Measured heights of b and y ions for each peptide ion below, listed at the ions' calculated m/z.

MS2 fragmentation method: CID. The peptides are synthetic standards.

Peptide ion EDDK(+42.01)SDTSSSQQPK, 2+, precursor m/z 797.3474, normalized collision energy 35
244.166;13 y_2
245.077;2 b_2
360.104;2 b_3
372.224;12 y_3
489.230;4 y_9++
500.283;10 y_4
504.194;3 b_9++
530.209;16 b_4
532.746;1 y_10++
587.315;22 y_5
617.241;3 b_5
617.799;24 y_11++
674.347;39 y_6
675.313;32 y_12++
675.768;5 b_12++
724.295;8 b_13++
732.268;12 b_6
761.379;100 y_7
833.316;14 b_7
862.427;34 y_8
920.348;9 b_8
977.453;44 y_9
1007.380;3 b_9
1064.485;73 y_10
1222.471;6 b_11
1234.591;1 y_11
1350.529;14 b_12

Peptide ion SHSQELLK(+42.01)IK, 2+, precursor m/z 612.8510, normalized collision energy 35
225.098;37 b_2
260.197;5 y_2
312.130;6 b_3
430.302;16 y_3
440.189;4 b_4
483.256;5 b_8++
500.806;2 y_8++
539.798;2 b_9++
543.386;10 y_4
569.231;26 b_5
656.471;12 y_5
682.315;7 b_6
785.513;13 y_6
795.400;11 b_7
913.572;39 y_7
965.505;17 b_8
1000.604;100 y_8
1078.589;19 b_9

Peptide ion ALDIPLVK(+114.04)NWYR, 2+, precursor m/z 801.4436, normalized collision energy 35
300.155;26 b_3
338.182;4 y_2
413.239;9 b_4
510.292;2 b_5
524.262;5 y_3
595.327;89 y_8++
623.376;4 b_6
638.305;17 y_4
651.870;26 y_9++
709.383;10 y_10++
714.388;1 b_11++
722.445;8 b_7
765.925;2 y_11++
880.442;26 y_5
964.583;9 b_8
979.511;12 y_6
1078.625;3 b_9
1092.595;6 y_7
1189.648;100 y_8
1264.705;4 b_10
1302.732;2 y_9
1427.768;3 b_11

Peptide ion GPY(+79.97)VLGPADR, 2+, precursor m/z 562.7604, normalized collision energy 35
175.119;3 y_1
290.146;2 y_2
314.674;2 y_6++
398.111;20 b_3
458.236;30 y_4
485.723;2 y_8++
497.180;32 b_4
515.257;100 y_5
534.250;9 y_9++
610.264;54 b_5
628.341;41 y_6
667.285;18 b_6
727.410;15 y_7
835.375;2 b_8
950.402;5 b_9
970.439;6 y_8

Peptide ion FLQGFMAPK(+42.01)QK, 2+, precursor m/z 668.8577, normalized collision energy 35
261.160;3 b_2
372.707;1 y_6++
389.218;8 b_3
445.277;4 y_3
446.240;7 b_4
474.752;2 y_8++
531.776;2 b_9++
538.781;23 y_9++
542.330;100 y_4
593.308;18 b_5
595.324;6 y_10++
595.805;7 b_10++
613.367;42 y_5
724.349;19 b_6
744.407;41 y_6
795.386;49 b_7
891.476;10 y_7
892.439;5 b_8
948.497;28 y_8
1076.556;7 y_9
1189.640;6 y_10
1190.603;5 b_10

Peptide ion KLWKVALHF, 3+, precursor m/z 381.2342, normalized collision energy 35
166.086;84 y_1
214.636;11 b_3++
242.186;24 b_2
244.137;4 y_4++
278.684;15 b_4++
293.671;90 y_5++
303.145;22 y_2
328.218;34 b_5++
357.719;22 y_6++
363.737;14 b_6++
416.229;37 y_3
428.266;13 b_3
450.758;50 y_7++
487.266;97 y_4
488.808;100 b_8++
507.300;99 y_8++
556.361;45 b_4
586.335;31 y_5
714.430;5 y_6

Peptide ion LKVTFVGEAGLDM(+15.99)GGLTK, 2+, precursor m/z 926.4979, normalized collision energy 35
341.255;7 b_3
361.245;6 y_3
442.302;6 b_4
454.231;4 y_9++
473.274;6 b_9++
475.287;4 y_5
489.750;4 y_10++
554.271;2 y_11++
558.327;11 b_11++
582.782;7 y_12++
589.371;17 b_5
622.323;31 y_6
632.316;7 y_13++
688.439;46 b_6
689.358;9 b_13++
717.869;6 b_14++
737.350;28 y_7
745.461;15 b_7
746.379;13 b_15++
756.374;7 y_15++
802.921;4 b_16++
805.908;11 y_16++
850.434;6 y_8
853.445;13 b_17++
869.956;9 y_17++
874.503;30 b_8
907.455;50 y_9
945.540;26 b_9
978.492;54 y_10
1002.562;7 b_10
1107.535;19 y_11
1115.646;15 b_11
1164.557;100 y_12
1230.673;33 b_12
1263.625;43 y_13
1377.708;4 b_13
1410.693;9 y_14
1434.730;6 b_14
1491.751;4 b_15
1511.741;26 y_15
1604.835;9 b_16
1610.809;9 y_16
1705.883;6 b_17

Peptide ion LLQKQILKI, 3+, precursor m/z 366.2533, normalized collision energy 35
132.102;5 y_1
187.144;2 y_3++
227.175;21 b_2
242.168;4 b_4++
260.197;3 y_2
306.197;2 b_5++
307.715;2 y_5++
355.234;4 b_3
371.763;2 y_6++
373.281;6 y_3
419.281;2 b_7++
435.792;100 y_7++
483.329;9 b_4
486.365;7 y_4
492.334;38 y_8++
611.388;3 b_5
614.424;1 y_5

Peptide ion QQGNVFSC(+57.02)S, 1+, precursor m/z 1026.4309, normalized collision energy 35
500.181;24 y_4
527.257;18 b_5
599.249;15 y_5
674.326;32 b_6
713.292;9 y_6
761.358;26 b_7
770.314;32 y_7
898.372;6 y_8
921.388;100 b_8

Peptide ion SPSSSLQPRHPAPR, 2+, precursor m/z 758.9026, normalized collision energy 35
272.124;16 b_3
343.209;4 y_3
359.156;6 b_4
440.262;66 y_4
446.188;4 b_5
470.746;6 b_9++
479.770;6 y_8++
536.312;12 y_9++
539.275;4 b_10++
559.272;22 b_6
577.320;100 y_5
579.828;20 y_10++
587.802;4 b_11++
623.344;24 y_11++
666.860;28 y_12++
671.847;10 b_13++
687.331;32 b_7
715.387;12 y_13++
733.422;10 y_6
830.474;28 y_7
940.485;62 b_9
958.533;6 y_8
1077.544;46 b_10
1158.649;4 y_10
1245.633;44 b_12
1342.686;20 b_13

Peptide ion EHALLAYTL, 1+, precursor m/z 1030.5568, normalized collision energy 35
338.146;5 b_3
451.230;7 b_4
564.314;22 b_5
580.334;1 y_5
635.351;49 b_6
693.418;3 y_6
764.455;4 y_7
798.414;100 b_7
899.462;69 b_8
901.514;2 y_8